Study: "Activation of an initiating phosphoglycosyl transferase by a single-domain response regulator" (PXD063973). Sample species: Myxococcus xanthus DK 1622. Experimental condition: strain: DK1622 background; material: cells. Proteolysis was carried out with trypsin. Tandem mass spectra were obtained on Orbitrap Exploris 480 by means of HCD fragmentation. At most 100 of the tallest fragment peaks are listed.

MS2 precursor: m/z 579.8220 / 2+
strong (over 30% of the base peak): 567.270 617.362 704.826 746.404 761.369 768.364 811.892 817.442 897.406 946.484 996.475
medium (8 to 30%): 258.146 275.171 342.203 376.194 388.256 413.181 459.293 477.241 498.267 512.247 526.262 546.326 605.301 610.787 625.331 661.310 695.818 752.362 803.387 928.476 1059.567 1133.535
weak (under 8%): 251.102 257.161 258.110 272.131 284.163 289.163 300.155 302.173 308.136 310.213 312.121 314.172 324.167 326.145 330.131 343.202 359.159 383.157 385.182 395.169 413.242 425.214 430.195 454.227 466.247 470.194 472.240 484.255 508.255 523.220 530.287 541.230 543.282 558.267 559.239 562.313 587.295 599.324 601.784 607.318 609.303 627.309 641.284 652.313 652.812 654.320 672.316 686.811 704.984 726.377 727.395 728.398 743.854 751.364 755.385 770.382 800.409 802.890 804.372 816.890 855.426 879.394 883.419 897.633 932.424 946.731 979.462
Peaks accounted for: y2 +QK (275.17) | y3 +I (388.26) | y4 +A (459.29) | y5 +S (546.33) | y6 +A (617.36) | y7 +E (746.40) | y8 +A (817.44) | y9 +E (946.48) | y10 +L (1059.57) | y10^2 (530.29) | b3 +VLE (342.20) | b4 +A (413.24) | y2-H2O (257.16) | y2-NH3 (258.15) | y7-H2O (728.40) | y8-NH3 (800.41) | y9-H2O (928.48) | int(EAE-H2O) (312.12) | int(LEA) (314.17) | int(EAE) (330.13) | int(AEAS) (359.16)
Best hit: VLEAEASAIQK (99%)
Mods: none | Chemical formula: C50H87N13O18 | Bond coverage: 9 of 10 | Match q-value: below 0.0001 | Source protein: Inner membrane protein YqiK (MXAN_3571, Q1D6G2) | Precursor neutral mass: 1157.629 Da | Order taken from the database: Q10-K11